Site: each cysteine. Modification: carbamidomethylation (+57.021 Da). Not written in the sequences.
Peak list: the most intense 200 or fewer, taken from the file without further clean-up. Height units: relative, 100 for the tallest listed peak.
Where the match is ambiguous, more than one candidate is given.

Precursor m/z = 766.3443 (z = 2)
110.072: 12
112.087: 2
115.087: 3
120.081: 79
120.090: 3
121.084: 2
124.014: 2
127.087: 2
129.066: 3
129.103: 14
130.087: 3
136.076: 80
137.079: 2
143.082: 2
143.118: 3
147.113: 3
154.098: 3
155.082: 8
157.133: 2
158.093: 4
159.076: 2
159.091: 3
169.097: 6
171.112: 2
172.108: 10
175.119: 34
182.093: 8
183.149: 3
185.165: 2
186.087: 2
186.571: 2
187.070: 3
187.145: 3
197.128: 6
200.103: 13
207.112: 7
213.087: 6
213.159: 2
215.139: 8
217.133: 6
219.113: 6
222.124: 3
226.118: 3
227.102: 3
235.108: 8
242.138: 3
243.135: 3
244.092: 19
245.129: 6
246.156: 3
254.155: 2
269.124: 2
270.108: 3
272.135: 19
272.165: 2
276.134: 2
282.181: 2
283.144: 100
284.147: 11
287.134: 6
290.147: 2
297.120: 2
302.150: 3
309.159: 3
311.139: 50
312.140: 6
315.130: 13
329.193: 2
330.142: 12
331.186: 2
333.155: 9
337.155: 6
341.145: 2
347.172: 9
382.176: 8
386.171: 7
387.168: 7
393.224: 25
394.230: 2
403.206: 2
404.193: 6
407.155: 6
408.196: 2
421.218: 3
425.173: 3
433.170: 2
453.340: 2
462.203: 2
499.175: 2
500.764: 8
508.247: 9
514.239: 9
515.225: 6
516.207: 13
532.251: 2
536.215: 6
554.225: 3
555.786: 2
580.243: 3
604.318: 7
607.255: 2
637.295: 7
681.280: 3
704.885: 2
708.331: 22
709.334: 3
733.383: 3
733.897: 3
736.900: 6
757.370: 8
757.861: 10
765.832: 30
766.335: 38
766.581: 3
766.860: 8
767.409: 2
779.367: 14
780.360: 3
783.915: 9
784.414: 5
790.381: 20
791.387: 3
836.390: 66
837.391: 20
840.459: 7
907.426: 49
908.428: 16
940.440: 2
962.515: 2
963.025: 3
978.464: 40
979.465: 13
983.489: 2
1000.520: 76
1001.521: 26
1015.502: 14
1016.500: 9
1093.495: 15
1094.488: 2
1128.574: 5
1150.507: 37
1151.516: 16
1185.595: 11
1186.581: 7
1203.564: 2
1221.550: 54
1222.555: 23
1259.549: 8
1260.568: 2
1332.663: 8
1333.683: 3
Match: FYAGDAAGAAEDFAR (high, 99%)
Molecular formula: C68H94N18O23; Bond coverage: 13 of 14; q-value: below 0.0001; Protein: Transglycosylase SLT domain protein (MXAN_4034, Q1D560); Neutral mass: 1530.674 Da
Assigned peaks:
112.09: Imm-R-NH3
115.09: AA-CO internal
120.08: Imm-F
121.08: Imm-F iso1
129.07: AG internal
136.08: Imm-Y
137.08: Imm-Y iso1
143.08: AA internal
158.09: y1-NH3
159.08: DA-CO internal
175.12: y1
187.07: DA internal
207.11: YA-CO internal
219.11: FA internal
235.11: YA internal
244.09: AGD internal
246.16: y2
283.14: a2
284.15: a2 iso1
311.14: b2
312.14: b2 iso1
315.13: AGDA internal
382.18: b3
393.22: y3
394.23: y3 iso1
407.16: YAGD internal
508.25: y4
536.22: b5-H2O
554.23: b5
607.26: b6-H2O
637.30: y5
708.33: y6
709.33: y6 iso1
779.37: y7
836.39: y8
837.39: y8 iso1
907.43: y9
908.43: y9 iso1
978.46: y10
979.47: y10 iso1
1093.50: y11
1150.51: y12
1151.52: y12 iso1
1221.55: y13
1222.56: y13 iso1
Further peaks fit a co-eluting peptide: QAFGQPIGEFQGPR (2+), giving b2 200.10, y3 329.19, b3 347.17, b4 404.19, b5 532.25, y5 604.32, y7 790.38, y9 1000.52, y10 1128.57, y11 1185.60, y12 1332.66

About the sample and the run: Species: Myxococcus xanthus DK 1622. Experimental condition: strain: DK1622 derivative. Enzyme: trypsin. Instrument: Q Exactive.